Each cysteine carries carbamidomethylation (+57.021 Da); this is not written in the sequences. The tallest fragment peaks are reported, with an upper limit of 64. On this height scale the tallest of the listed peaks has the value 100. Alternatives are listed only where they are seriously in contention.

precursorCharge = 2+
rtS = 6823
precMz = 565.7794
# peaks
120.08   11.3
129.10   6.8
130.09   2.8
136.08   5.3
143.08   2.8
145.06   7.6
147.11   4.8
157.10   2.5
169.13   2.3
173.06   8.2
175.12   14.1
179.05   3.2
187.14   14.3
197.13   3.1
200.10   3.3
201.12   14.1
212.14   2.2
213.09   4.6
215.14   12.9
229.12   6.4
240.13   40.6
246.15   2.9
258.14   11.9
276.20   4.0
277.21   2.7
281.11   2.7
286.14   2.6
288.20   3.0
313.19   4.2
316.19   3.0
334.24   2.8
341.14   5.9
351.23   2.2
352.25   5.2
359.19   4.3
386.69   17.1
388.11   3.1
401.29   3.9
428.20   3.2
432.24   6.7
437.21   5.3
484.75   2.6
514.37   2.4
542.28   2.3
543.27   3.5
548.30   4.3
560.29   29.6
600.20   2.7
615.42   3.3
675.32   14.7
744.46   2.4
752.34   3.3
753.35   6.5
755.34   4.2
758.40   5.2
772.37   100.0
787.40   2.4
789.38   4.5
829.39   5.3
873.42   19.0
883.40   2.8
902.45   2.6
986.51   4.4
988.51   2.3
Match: (carb)-TLTPDQWAR [0.99]
Modifications: carbamylation on the N-terminus | Elemental formula: C49H75N15O16 | Mass error: -6.5 ppm | Explained intensity: 67% | Protein: BolA-like protein 2 (BOLA2, Q9H3K6) | Location: 74-82 | Order taken from the database: none
Interpreted peaks: y6 = 772.37; b2-18 = 240.13; y4 = 560.29; y7 = 873.42; y6^2 = 386.69; y5 = 675.32; internal-LT-28 = 187.14; y1 = 175.12; internal-LT = 215.14; b2 = 258.14; b1 = 145.06; y3 = 432.24; internal-PDQ = 341.14; y7^2 = 437.21; internal-PD = 213.09; y8 = 986.51; b3 = 359.19; y6-17 = 755.34; y4-17 = 543.27; y7-18^2 = 428.20; internal-LT-18 = 197.13; y2 = 246.15; y8-18^2 = 484.75; y4-18 = 542.28

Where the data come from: The sample comes from Homo sapiens. The sample: run type: fraction series; strain: HEK293; material: cells; dose: 250 µg peptide; fraction: 01. Protease used: trypsin. How were the ions fragmented? By HCD.